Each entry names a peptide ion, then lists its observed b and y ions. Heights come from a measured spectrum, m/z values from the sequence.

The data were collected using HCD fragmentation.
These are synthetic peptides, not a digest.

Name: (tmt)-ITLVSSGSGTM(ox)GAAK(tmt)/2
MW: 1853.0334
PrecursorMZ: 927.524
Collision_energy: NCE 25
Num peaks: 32
343.254 68 b1
376.276 44 y1
444.302 31 b2
447.313 26 y2
512.768 3 y9^2
518.350 6 y3
556.284 3 y10^2
557.386 60 b3
575.371 20 y4
599.800 2 y11^2
656.454 100 b4
705.877 1 y13^2
722.407 8 y5
743.486 36 b5
756.400 6 y14^2
823.455 6 y6
830.518 23 b6
880.476 19 y7
887.540 14 b7
967.508 13 y8
974.572 19 b8
1024.529 26 y9
1031.593 7 b9
1111.562 24 y10
1132.641 9 b10
1198.594 62 y11
1297.662 24 y12
1336.698 3 b12
1407.735 9 b13
1410.746 8 y13
1478.772 11 b14
1511.794 25 y14

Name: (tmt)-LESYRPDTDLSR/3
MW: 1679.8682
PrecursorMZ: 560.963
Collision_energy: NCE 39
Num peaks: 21
175.119 50 y1
262.151 5 y2
343.254 13 b1
375.235 79 y3
402.198 11 y7^2
439.750 34 b5^2
472.297 26 b2
490.262 8 y4
545.790 55 b7^2
559.329 39 b3
561.781 3 y9^2
591.310 47 y5
596.314 5 b8^2
605.297 18 y10^2
653.827 100 b9^2
669.818 8 y11^2
706.337 11 y6
710.370 11 b10^2
722.392 11 b4
753.885 13 b11^2
803.389 45 y7

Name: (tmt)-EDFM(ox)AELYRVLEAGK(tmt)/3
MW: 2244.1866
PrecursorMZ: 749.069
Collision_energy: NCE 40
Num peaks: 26
359.213 32 b1
376.276 14 y1
433.297 36 y2
474.240 100 b2
501.319 6 y7^2
504.334 63 y3
582.851 6 y8^2
621.308 24 b3
633.377 46 y4
639.393 33 y9^2
700.840 2 b9^2
703.914 6 y10^2
739.432 25 y11^2
746.461 45 y5
768.344 7 b4
845.529 31 y6
886.484 1 y13^2
935.466 1 b14^2
968.423 12 b6
1001.630 1 y7
1081.507 7 b7
1164.694 2 y8
1277.778 2 y9
1406.820 3 y10
1477.858 1 y11
1869.925 9 b14

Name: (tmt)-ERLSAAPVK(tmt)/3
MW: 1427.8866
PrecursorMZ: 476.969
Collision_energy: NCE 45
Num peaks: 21
258.161 18 b2^2
286.702 5 y3^2
314.703 2 b3^2
358.219 16 b4^2
359.213 11 b1
376.276 100 y1
393.737 10 b5^2
429.256 11 b6^2
475.344 41 y2
477.782 12 b7^2
515.314 6 b2
527.316 2 b8^2
535.848 2 y8^2
572.397 38 y3
643.434 8 y4
715.430 7 b4
786.467 14 b5
801.503 3 y6
857.504 13 b6
954.557 2 b7
1053.625 2 b8

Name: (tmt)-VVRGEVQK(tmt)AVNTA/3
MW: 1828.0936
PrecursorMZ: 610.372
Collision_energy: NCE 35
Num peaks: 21
191.103 86 y2
292.708 51 b3^2
305.146 24 y3
321.218 8 b4^2
329.239 41 b1
385.740 100 b5^2
428.307 27 b2
435.274 14 b6^2
499.303 30 b7^2
677.932 51 b8^2
713.451 86 b9^2
750.938 49 y12^2
762.985 89 b10^2
770.472 38 b5
820.006 78 b11^2
832.509 27 y6
869.541 14 b6
960.568 19 y7
997.599 22 b7
1059.636 24 y8
1245.700 11 y10

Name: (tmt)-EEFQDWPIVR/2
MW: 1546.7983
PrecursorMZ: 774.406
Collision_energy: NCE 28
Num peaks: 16
175.119 13 y1
274.187 1 y2
359.213 7 b1
484.324 7 y4
488.255 9 b2
635.324 3 b3
670.404 100 y5
763.382 4 b4
785.430 2 y6
878.409 85 b5
913.489 2 y7
1060.557 4 y8
1064.489 7 b6
1189.600 3 y9
1274.625 2 b8
1373.694 3 b9

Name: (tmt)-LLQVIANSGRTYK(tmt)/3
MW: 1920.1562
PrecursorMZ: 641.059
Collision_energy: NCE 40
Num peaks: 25
343.254 33 b1
376.276 35 y1
427.258 2 y5^2
456.338 20 b2
470.774 2 y6^2
539.339 13 y2
584.397 39 b3
619.856 4 y9^2
640.387 16 y3
641.396 100 b10^2
669.391 6 y10^2
683.465 31 b4
691.919 1 b11^2
733.420 10 y11^2
789.962 15 y12^2
796.549 10 b5
853.509 2 y5
867.586 8 b6
940.541 2 y6
1054.584 4 y7
1125.621 11 y8
1238.705 8 y9
1337.774 3 y10
1465.832 1 y11
1578.917 1 y12

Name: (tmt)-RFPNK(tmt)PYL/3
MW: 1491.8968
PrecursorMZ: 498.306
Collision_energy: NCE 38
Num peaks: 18
132.102 17 y1
193.639 60 b1^2
267.173 13 b2^2
295.165 70 y2
315.700 3 b3^2
372.721 37 b4^2
386.271 33 b1
392.218 100 y3
480.789 10 y6^2
533.340 7 b2
551.350 63 b5^2
630.393 7 b3
681.408 7 b7^2
744.435 47 b4
749.476 23 y4
863.519 7 y5
960.572 20 y6
1107.640 7 y7

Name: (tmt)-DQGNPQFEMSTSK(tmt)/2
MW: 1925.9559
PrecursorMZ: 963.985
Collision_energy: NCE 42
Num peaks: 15
345.197 99 b1
376.276 65 y1
463.308 31 y2
473.256 41 b2
530.277 43 b3
564.355 28 y3
644.320 100 b4
651.387 31 y4
741.373 15 b5
782.428 24 y5
869.431 26 b6
911.471 15 y6
1058.539 16 y7
1145.542 9 b8
1283.650 16 y9

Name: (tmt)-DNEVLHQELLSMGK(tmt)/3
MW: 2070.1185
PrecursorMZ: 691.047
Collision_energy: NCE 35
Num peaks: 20
345.197 3 b1
376.276 20 y1
433.297 36 y2
469.251 19 b6^2
533.280 44 b7^2
564.338 41 y3
588.283 12 b3
597.801 100 b8^2
636.353 5 y9^2
651.370 70 y4
654.343 56 b9^2
687.351 22 b4
710.885 12 b10^2
754.401 8 b11^2
764.454 32 y5
800.435 54 b5
877.538 14 y6
937.494 11 b6
1006.580 14 y7
1134.639 4 y8

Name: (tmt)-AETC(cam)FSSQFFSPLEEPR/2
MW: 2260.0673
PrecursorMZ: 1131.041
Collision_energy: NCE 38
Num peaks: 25
175.119 35 y1
272.172 100 y2
301.207 32 b1
401.214 9 y3
430.250 41 b2
530.257 3 y4
531.298 16 b3
691.328 28 b4
740.394 15 y6
827.426 7 y7
838.397 17 b5
925.429 16 b6
974.494 6 y8
1012.461 10 b7
1121.563 5 y9
1140.519 17 b8
1249.621 3 y10
1287.588 7 b9
1336.653 3 y11
1423.685 5 y12
1434.656 2 b10
1521.688 2 b11
1570.754 3 y13
1730.784 2 y14
1831.832 1 y15

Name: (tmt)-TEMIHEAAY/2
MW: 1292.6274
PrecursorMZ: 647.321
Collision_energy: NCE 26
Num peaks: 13
182.081 2 y1
253.118 3 y2
421.226 30 b5^2
453.198 2 y4
460.260 2 b2
485.747 76 b6^2
521.265 100 b7^2
556.784 75 b8^2
590.257 4 y5
591.301 7 b3
704.385 29 b4
841.444 11 b5
970.487 3 b6

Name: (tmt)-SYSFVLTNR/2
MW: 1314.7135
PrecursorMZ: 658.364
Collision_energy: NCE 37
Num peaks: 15
175.119 68 y1
289.162 10 y2
317.202 30 b1
390.210 10 y3
480.266 19 b2
503.294 15 y4
567.298 45 b3
602.362 13 y5
714.366 100 b4
749.430 13 y6
813.434 97 b5
836.462 23 y7
926.518 35 b6
1027.566 9 b7
1141.609 25 b8